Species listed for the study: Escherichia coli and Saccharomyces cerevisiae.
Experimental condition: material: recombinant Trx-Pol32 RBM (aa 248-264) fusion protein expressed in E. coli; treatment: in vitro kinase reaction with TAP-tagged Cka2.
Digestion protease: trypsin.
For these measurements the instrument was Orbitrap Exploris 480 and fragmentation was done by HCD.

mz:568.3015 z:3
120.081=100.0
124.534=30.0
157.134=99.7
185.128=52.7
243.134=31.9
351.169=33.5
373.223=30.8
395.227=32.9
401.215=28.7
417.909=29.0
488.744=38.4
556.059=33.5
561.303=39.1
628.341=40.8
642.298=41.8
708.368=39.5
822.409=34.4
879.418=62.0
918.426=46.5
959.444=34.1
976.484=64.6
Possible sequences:
#1 PGFVIGGVPGNFEVSAR, probability 0.90
Modified residues: none | Chemical formula: C78H119N21O22 | Theoretical neutral mass: 1701.8839 Da | Error: -0.7 ppm | Observed mass: 1701.883 Da
Explained peaks: imm F at 120.081, a_4+ at 373.223, b_4+ at 401.215, y_9++ at 488.744, y_5+ at 561.303, b_7+ at 628.341, y_6+ at 708.368, y_7+ at 822.409, y_8+ at 879.418, y_9-NH3+ at 959.444, y_9+ at 976.484